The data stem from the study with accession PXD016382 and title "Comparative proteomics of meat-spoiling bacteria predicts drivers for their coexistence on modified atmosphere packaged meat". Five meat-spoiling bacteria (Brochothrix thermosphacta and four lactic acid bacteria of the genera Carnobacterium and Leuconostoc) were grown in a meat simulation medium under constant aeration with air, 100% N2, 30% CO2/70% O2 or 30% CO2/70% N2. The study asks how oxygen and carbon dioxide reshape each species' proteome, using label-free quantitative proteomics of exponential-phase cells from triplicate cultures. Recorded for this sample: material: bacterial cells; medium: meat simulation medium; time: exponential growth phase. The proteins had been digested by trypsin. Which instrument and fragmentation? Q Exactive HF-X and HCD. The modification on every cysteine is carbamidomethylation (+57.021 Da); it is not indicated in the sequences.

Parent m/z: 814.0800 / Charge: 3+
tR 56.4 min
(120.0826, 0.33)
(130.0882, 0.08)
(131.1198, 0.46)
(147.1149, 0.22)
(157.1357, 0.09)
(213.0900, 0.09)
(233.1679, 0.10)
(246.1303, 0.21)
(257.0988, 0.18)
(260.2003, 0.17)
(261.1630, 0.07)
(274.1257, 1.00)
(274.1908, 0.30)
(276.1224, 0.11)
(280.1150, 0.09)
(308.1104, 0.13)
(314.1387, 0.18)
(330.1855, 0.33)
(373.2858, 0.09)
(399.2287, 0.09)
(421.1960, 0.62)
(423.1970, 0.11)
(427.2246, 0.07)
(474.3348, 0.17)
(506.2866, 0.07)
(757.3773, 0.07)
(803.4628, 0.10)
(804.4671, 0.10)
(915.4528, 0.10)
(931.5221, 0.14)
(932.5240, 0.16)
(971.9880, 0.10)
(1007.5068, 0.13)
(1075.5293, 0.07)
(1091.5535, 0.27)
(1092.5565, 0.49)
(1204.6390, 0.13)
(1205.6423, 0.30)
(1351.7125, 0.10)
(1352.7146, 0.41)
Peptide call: TPDIAIENVQQLNHYWEDVR
Chance of being right: 0.60
Other possibilities: anything else (prob. 0.40)
Observed mass: 2439.218 Da
Peak annotations: y2 at 274.19, b3 at 314.14, a4 at 399.23, b4 at 427.22, y14++ at 915.45, y15++ at 971.99, y16++ at 1007.51
Probable second peptide in the scan: LCFLCQDDVTLIK, 2+, precursor 812.92. Ions: y1 at 147.11, y2 at 260.20, b2 at 274.13, y3 at 373.29, b3 at 421.20, y4 at 474.33, y7 at 803.46, y8 at 931.52, y9 at 1091.55, y10 at 1204.64, y11 at 1351.71